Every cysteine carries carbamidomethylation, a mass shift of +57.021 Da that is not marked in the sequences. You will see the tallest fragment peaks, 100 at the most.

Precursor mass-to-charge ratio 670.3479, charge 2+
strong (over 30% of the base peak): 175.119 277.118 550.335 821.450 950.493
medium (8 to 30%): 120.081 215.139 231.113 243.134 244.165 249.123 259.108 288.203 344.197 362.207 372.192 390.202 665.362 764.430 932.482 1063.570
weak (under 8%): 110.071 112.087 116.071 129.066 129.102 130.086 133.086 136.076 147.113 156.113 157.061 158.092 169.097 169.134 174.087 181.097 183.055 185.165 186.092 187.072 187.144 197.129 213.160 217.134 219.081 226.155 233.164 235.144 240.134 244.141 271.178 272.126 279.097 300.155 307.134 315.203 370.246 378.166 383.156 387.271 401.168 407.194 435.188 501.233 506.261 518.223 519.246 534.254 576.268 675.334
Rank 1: [+27.9949]-FTLEGVDYVLR
Assignment confidence: strong
Not ruled out: none close
Elemental formula: C62H94N14O19
Monoisotopic mass: 1338.6820 Da
Error: -0.5 ppm
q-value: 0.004
Observed mass: 1338.681 Da
Order not fixed by the main ion series: F1-T2
Interpreted peaks:
112.087 → imm. R-NH3
120.081 → imm. F
136.076 → imm. Y
158.092 → y1-NH3+
175.119 → y1+
185.165 → int(VL-CO)
187.072 → int(EG)
187.144 → int(TL-CO)
197.129 → int(TL-H2O)
213.160 → int(VL)
215.139 → int(TL)
243.134 → int(LE)
249.123 → a2+
259.108 → b2-H2O+
271.178 → y2-NH3+
272.126 → int(GVD)
277.118 → b2+
279.097 → int(DY)
288.203 → y2+
300.155 → int(LEG)
362.207 → a3+
370.246 → y3-NH3+
372.192 → b3-H2O+
378.166 → int(VDY)
387.271 → y3+
390.202 → b3+
401.168 → int(EGVD)
435.188 → int(GVDY)
501.233 → b4-H2O+
519.246 → b4+
550.335 → y4+
576.268 → b5+
665.362 → y5+
675.334 → b6+
764.430 → y6+
821.450 → y7+
932.482 → y8-H2O+
950.493 → y8+
1063.570 → y9+

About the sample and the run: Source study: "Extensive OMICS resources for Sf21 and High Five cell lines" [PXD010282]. The study covers Spodoptera frugiperda and Trichoplusia ni. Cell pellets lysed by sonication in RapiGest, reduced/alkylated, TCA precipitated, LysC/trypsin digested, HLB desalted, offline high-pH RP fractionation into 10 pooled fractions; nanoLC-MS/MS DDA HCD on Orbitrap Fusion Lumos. Sample details: strain: Sf21; material: cells; extract: tryptic peptides, high pH reversed-phase prefractionated; method: MaxQuant Andromeda peak list, HCD FTMS. For digestion, trypsin was used. These are deconvoluted peaks, so an ion of higher charge, the precursor included, can appear at its 1+ m/z.